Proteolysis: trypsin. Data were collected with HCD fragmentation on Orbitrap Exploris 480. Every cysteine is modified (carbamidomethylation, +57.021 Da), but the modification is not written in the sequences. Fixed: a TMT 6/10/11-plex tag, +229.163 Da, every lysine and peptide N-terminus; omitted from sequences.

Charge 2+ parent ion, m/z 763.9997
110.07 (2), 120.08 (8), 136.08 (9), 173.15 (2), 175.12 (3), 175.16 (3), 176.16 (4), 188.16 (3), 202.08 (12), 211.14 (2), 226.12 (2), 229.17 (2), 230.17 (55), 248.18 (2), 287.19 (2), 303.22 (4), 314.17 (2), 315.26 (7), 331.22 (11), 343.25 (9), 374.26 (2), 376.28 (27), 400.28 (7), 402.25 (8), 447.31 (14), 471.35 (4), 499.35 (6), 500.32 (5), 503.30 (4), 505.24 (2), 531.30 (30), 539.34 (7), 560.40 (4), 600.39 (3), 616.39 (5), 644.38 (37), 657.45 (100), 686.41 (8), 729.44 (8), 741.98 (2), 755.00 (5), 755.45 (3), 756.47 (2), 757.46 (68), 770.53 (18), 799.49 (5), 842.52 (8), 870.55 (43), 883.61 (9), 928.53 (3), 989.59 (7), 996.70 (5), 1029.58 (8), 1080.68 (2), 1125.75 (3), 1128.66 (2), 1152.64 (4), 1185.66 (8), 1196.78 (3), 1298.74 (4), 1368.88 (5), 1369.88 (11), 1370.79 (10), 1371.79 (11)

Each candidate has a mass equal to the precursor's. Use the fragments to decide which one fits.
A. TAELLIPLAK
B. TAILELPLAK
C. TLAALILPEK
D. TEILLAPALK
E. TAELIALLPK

(A)

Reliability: confident
Marked peaks: 376.28 y1, 447.31 y2, 560.40 y3, 657.45 y4, 770.53 y5, 883.61 y6, 996.70 y7, 1125.75 y8, 1196.78 y9, 331.22 b1, 402.25 b2, 531.30 b3, 644.38 b4, 757.46 b5, 870.55 b6, 1080.68 b8, 303.22 a1, 374.26 a2, 503.30 a3, 616.39 a4, 755.00 p-H2O++, 211.14 int IP, 314.17 int AEL, 230.17 cleaved tag